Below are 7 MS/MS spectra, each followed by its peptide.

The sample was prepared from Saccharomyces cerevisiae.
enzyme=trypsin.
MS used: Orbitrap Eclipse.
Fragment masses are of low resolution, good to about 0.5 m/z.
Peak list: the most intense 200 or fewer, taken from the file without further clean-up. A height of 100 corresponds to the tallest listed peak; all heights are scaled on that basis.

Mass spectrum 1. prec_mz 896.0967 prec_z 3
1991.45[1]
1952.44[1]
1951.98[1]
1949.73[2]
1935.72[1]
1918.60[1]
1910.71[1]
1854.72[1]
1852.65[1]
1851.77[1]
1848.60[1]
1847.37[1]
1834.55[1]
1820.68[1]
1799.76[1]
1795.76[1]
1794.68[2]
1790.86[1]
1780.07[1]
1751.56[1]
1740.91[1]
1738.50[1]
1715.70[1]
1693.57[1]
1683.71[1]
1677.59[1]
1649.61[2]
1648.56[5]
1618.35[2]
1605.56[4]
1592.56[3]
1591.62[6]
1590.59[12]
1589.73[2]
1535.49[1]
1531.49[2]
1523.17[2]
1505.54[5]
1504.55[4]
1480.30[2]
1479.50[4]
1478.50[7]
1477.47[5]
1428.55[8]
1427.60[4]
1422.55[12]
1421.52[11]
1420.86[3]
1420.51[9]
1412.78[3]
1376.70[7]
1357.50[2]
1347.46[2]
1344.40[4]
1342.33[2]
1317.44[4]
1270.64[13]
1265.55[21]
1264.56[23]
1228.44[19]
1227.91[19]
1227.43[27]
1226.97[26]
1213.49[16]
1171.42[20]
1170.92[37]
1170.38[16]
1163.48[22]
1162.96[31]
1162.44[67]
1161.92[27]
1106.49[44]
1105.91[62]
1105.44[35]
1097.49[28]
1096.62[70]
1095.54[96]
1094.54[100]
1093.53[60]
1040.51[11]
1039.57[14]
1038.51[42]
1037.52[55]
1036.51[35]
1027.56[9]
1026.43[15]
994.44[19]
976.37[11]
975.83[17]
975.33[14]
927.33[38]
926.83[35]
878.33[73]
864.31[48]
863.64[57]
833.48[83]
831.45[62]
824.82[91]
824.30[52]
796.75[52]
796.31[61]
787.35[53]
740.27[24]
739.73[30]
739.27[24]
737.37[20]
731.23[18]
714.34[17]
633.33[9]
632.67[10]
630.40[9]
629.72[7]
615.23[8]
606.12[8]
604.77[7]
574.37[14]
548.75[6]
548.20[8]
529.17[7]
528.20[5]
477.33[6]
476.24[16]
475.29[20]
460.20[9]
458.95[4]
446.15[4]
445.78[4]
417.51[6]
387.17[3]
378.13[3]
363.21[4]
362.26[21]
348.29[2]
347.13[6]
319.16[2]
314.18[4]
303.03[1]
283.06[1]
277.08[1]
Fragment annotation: [(347.13, "y3 +LSK"), (460.20, "y4 +L"), (574.37, "y5 +N"), (737.37, "y6 +Y"), (994.44, "y8 +QE"), (787.35, "y13++"), (1105.91, "y19++"), (314.18, "b3 +VIT"), (863.64, "b8"), (1026.43, "b9 +Y"), (615.23, "b11++ +SD"), (1504.55, "b13 +FE"), (1605.56, "b14 +T"), (975.83, "b17++ +SQE"), (1170.92, "b20++ +YNL"), (1227.43, "b21++ +L"), (1270.64, "b22++ +S"), (1027.56, "b9 isotope")]
Sequences that fit: {"VITYEGSLYSDFETSQEYNLLSK": 0.95}
PTMs: none; Intensity explained: 16%; Source protein: General transcription and DNA repair factor IIH subunit TFB2 (TFB2, Q02939); Residues the ladder does not order: V1-T3, E5-L8, F12-E13, Q16-E17

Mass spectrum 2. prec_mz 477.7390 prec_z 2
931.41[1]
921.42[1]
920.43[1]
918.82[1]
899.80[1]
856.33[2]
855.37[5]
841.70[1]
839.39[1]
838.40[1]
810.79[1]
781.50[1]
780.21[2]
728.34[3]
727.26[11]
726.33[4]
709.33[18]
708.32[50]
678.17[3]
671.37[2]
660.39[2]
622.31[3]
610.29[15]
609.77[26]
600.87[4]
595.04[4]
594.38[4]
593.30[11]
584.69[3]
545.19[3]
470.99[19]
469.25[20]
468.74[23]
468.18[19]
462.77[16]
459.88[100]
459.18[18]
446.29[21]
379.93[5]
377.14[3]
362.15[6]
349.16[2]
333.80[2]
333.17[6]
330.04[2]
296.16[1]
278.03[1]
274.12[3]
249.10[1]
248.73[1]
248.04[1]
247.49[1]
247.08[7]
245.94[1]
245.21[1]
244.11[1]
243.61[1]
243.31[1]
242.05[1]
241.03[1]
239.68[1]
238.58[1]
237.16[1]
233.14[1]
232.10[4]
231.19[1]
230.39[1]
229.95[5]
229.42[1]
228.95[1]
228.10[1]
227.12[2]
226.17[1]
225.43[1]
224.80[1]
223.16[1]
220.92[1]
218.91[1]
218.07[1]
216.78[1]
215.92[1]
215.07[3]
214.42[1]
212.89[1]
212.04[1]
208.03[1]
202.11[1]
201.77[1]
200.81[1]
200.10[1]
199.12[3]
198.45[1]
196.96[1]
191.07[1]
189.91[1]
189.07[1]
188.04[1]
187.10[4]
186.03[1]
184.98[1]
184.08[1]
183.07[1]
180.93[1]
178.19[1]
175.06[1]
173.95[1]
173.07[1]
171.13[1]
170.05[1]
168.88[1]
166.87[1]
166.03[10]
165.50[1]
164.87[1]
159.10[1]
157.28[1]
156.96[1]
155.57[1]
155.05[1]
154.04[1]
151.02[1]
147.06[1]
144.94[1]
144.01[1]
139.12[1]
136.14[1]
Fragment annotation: [(232.10, "y2 +GR"), (333.17, "y3 +T"), (446.29, "y4 +L"), (593.30, "y5 +F"), (708.32, "y6 +D"), (855.37, "y7 +M[+15.9949]"), (247.08, "b2 +VM[+15.9949]"), (362.15, "b3 +D"), (622.31, "b5 +FL"), (215.07, "y2-NH3"), (468.74, "parent-H2O++"), (594.38, "y5 isotope"), (709.33, "y6 isotope"), (856.33, "y7 isotope")]
Sequences that fit: {"VM[+15.9949]DFLTGR": 0.99}
PTMs: oxidation on M2; Intensity explained: 32%; Source protein: General transcription and DNA repair factor IIH helicase/translocase subunit XPB/SSL2 (SSL2, Q00578); Residues the ladder does not order: G7-R8

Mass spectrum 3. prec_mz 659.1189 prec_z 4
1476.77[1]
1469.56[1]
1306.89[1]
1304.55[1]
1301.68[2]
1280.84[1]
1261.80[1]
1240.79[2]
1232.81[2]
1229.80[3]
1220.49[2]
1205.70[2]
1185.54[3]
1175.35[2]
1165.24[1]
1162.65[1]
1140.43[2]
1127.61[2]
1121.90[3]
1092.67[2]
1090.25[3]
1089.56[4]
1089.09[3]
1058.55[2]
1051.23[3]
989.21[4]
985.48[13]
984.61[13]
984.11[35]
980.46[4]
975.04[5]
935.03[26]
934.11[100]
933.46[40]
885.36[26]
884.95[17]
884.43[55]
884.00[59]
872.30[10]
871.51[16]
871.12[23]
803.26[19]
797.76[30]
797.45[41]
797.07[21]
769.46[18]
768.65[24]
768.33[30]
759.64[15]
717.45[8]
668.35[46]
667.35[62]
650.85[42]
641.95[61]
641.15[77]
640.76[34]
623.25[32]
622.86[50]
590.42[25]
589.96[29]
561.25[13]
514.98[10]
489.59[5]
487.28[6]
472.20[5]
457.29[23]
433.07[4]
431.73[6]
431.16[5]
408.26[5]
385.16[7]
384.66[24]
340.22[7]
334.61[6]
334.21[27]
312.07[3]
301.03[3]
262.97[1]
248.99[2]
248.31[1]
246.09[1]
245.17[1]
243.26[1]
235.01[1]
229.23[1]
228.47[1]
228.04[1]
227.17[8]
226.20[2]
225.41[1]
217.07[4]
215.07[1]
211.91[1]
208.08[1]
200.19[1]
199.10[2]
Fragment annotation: [(457.29, "y4"), (667.35, "y6 +PL"), (334.21, "y6++"), (768.33, "y7 +T"), (384.66, "y7++"), (803.26, "y21+++"), (227.17, "b2 +IL"), (340.22, "b3 +L"), (884.00, "b15++"), (589.96, "b15+++"), (933.46, "b16++ +V"), (622.86, "b16+++"), (984.11, "b17++ +T"), (1089.09, "b19++ +PL"), (199.10, "a2"), (312.07, "a3")]
Sequences that fit: {"ILLDETHLKELFNEAVTPLPVNK": 0.90}
PTMs: none; Intensity explained: 31%; Source protein: General transcription and DNA repair factor IIH subunit SSL1 (SSL1, Q04673); Residues the ladder does not order: D4-A15, P18-L19, P20-K23

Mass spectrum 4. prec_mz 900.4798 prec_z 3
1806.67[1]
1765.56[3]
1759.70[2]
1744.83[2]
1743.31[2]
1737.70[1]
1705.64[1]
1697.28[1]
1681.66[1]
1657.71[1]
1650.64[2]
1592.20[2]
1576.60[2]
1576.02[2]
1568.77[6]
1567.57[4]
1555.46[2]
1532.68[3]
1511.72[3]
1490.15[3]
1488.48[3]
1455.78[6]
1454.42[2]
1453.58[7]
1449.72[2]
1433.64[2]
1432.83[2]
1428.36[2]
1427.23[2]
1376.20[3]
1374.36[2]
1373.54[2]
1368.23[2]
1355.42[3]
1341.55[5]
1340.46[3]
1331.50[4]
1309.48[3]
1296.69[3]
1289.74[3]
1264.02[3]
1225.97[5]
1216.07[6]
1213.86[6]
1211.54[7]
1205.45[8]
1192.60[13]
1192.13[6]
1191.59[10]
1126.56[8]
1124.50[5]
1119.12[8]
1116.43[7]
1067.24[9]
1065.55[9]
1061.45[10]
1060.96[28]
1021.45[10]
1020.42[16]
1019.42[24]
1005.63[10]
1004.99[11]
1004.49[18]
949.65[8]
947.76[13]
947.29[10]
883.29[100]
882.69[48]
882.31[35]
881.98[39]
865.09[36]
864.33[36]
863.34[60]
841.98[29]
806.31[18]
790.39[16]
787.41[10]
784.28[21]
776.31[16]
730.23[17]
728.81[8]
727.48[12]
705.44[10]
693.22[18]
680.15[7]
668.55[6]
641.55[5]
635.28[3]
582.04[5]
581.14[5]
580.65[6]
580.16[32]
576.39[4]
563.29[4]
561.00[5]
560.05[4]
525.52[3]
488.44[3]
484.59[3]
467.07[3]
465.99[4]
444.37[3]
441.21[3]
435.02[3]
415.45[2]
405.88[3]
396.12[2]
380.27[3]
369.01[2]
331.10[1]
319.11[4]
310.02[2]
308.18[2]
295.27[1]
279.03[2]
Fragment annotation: [(319.11, "y3 +GDK"), (580.16, "y5 +NF"), (693.22, "y6 +L"), (806.31, "y7 +L"), (863.34, "y8 +G"), (1019.42, "y10 +GV"), (1225.97, "y23++"), (635.28, "b5"), (1340.46, "b11"), (1453.58, "b12 +L"), (727.48, "b12++"), (1567.57, "b14 +GG"), (784.28, "b14++"), (1737.70, "b16 +LG"), (947.76, "b18++ +VG"), (1004.49, "b19++ +L"), (1060.96, "b20++ +L"), (730.23, "b6-H2O"), (1191.59, "b10-H2O or b22++"), (864.33, "y8 isotope"), (1020.42, "y10 isotope"), (1454.42, "b12 isotope")]
Sequences that fit: {"TFLSWLNFTVMLGGLGVGLLNFGDK": 0.99}
PTMs: none; Intensity explained: 34%; Source protein: Vacuolar transporter chaperone complex subunit 1 (VTC1, P40046); Residues the ladder does not order: T1-F2, L3-W5, L6-M11, N21-F22, G23-K25

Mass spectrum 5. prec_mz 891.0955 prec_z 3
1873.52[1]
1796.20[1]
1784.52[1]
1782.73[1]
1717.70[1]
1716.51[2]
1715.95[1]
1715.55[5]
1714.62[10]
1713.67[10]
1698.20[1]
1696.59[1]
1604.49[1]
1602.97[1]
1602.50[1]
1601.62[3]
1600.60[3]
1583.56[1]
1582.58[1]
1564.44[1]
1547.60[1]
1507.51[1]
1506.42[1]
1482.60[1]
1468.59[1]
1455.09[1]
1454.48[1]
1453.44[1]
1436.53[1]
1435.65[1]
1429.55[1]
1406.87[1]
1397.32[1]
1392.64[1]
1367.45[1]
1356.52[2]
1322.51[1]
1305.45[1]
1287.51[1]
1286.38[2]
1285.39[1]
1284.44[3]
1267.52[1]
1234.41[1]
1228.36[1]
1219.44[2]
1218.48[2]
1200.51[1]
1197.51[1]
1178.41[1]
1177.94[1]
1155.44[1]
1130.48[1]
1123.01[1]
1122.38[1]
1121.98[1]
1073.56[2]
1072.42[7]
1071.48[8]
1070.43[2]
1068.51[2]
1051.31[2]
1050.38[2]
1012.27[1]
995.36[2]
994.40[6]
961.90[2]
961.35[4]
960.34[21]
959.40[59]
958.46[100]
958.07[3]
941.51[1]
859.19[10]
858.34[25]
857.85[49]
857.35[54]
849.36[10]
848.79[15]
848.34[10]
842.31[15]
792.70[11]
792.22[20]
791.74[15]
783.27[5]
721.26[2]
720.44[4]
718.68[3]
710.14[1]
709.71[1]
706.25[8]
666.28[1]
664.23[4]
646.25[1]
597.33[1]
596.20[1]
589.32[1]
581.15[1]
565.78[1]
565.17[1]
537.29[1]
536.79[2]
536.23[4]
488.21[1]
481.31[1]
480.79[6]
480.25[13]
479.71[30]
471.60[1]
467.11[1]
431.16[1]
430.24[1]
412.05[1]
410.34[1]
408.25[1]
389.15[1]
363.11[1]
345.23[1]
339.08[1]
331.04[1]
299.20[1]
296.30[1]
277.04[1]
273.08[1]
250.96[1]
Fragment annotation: [(958.46, "y9"), (479.71, "y9++"), (1071.48, "y10 +I"), (536.23, "y10++"), (1218.48, "y11 +F"), (664.23, "b6"), (994.40, "b9 +DNT"), (1600.60, "b15"), (1713.67, "b16 +I"), (857.35, "b16++"), (791.74, "b15-H2O++"), (848.34, "b16-H2O++"), (959.40, "y9 isotope"), (995.36, "b9 isotope"), (1072.42, "y10 isotope"), (1219.44, "y11 isotope"), (1601.62, "b15 isotope"), (1714.62, "b16 isotope")]
Sequences that fit: {"TQSISFDNTPSSTSFIPPTNSVSEK": 0.90}
PTMs: none; Intensity explained: 52%; Source protein: Pumilio homology domain family member 4 (PUF4, P25339); Residues the ladder does not order: T1-F6, D7-T9, P10-S14, P17-K25

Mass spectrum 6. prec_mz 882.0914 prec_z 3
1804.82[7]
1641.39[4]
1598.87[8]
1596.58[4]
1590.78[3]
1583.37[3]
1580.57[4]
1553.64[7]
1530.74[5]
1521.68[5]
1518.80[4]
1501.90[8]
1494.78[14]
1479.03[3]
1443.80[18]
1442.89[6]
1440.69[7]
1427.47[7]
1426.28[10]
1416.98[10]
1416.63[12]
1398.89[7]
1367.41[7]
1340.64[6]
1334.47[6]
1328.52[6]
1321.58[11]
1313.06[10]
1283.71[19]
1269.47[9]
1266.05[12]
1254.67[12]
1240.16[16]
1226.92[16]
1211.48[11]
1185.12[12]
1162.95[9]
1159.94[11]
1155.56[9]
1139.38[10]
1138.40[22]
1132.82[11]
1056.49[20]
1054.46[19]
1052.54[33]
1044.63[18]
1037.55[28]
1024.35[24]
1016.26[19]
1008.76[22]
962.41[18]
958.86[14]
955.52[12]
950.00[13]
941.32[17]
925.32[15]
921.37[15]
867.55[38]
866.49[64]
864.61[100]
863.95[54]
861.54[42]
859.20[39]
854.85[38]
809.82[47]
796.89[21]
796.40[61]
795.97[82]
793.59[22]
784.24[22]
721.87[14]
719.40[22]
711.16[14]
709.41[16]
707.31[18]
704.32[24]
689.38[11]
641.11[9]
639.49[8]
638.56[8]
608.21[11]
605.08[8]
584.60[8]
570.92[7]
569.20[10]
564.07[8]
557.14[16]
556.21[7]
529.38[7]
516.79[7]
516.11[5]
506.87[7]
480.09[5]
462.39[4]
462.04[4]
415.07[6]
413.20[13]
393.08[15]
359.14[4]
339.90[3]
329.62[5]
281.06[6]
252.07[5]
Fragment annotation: [(393.08, "y3 +SMR"), (608.21, "y5 +TN"), (707.31, "y6 +V"), (1024.35, "y9 +DCV"), (569.20, "y10++ +L"), (1590.78, "y14"), (795.97, "y14++"), (958.86, "y17++ +VII"), (1016.26, "y18++ +D"), (1138.40, "y20++ +ED"), (1266.05, "y23++ +SPA"), (941.32, "b9"), (1054.46, "b10 +I"), (281.06, "b3-H2O"), (711.16, "b7-H2O"), (1037.55, "b10-NH3")]
Sequences that fit: {"NSPAEDDVIIPQDILDCVVTNSMR": 0.90}
Source protein: Nucleoporin NUP85 (NUP85, P46673)

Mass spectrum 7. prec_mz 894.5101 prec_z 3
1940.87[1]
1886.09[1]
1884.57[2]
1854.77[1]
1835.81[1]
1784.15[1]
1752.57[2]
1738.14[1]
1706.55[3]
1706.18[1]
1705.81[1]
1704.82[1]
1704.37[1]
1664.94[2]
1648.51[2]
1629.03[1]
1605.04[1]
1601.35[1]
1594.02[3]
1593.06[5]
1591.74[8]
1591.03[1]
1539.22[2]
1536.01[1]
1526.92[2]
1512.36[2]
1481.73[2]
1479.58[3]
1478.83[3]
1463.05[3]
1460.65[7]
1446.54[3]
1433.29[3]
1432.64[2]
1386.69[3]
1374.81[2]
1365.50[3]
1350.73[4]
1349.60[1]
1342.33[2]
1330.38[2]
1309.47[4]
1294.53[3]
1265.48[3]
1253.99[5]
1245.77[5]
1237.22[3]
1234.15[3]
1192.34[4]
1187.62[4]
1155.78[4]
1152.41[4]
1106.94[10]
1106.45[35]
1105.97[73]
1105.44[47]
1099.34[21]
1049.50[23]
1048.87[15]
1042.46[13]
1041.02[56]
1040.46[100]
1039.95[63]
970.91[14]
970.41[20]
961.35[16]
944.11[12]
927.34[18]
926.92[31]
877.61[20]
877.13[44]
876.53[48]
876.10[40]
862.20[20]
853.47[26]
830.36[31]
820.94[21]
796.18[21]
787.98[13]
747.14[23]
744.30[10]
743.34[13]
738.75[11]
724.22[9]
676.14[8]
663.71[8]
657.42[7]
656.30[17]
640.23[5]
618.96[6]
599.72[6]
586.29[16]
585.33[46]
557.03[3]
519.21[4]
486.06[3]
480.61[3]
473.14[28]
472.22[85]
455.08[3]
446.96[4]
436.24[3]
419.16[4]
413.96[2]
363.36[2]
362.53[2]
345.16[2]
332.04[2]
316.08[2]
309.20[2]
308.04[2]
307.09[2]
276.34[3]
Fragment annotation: [(472.22, "y4"), (585.33, "y5 +L"), (656.30, "y6 +A"), (743.34, "y7 +S"), (830.36, "y8 +S"), (413.96, "b3 +YYS"), (1365.50, "b12"), (1478.83, "b13 +I"), (1591.74, "b14 +I"), (796.18, "b14++"), (1704.82, "b15 +I"), (853.47, "b15++"), (926.92, "b16++ +F"), (970.41, "b17++ +S"), (1049.50, "b19++ +SA"), (1105.97, "b20++ +L"), (309.20, "b2-H2O"), (1460.65, "b13-H2O"), (1039.95, "b19-H2O++"), (473.14, "y4 isotope"), (586.29, "y5 isotope"), (657.42, "y6 isotope"), (1705.81, "b15 isotope")]
Sequences that fit: {"YYSDPIVSLIITIIIFSSALPLSR": 0.90}
PTMs: none; Intensity explained: 40%; Source protein: Vacuolar zinc transporter ZRC1 (ZRC1, P20107); Residues the ladder does not order: Y1-S3, D4-T12, P21-R24